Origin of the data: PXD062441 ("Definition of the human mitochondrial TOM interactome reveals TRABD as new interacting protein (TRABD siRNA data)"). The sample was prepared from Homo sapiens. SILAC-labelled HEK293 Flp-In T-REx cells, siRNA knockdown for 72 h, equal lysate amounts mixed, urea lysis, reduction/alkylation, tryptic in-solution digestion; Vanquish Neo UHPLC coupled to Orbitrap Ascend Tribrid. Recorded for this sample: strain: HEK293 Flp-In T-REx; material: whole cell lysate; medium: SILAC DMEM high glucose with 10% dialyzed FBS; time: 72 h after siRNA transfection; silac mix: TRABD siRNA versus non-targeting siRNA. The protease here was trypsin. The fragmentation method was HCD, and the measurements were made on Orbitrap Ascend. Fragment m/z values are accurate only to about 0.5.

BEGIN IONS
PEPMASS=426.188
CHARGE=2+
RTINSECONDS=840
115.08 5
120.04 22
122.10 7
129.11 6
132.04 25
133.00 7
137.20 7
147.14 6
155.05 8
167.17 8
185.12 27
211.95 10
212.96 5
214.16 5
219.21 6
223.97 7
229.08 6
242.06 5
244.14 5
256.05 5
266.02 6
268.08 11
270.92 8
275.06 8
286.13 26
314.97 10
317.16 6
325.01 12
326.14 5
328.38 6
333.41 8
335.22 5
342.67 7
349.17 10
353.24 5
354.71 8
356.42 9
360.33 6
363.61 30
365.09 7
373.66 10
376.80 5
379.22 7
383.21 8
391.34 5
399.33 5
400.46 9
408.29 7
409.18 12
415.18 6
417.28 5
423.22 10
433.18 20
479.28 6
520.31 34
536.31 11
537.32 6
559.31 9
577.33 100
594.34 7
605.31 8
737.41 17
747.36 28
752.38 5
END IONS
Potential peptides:
1. NC[Carbamidomethyl]GSFTR[Label:13C(6)15N(4)] - 0.99
Modified residues: carbamidomethylation on C2 and a heavy SILAC label on R7; Calculated mass: 850.3631 Da; Protein: ATP-citrate synthase (ACLY, P53396); Residues: 1039-1045; Precursor neutral mass: 850.361 Da
Identified fragments:
- imm(F), 120.04
- y1-H2O, 167.17
- y1, 185.12
- b2, 275.06
- y2, 286.13
- b3-NH3, 314.97
- y3-H2O, 415.18
- y3, 433.18
- y4, 520.31
- y5-H2O, 559.31
- y5, 577.33
- y6, 737.41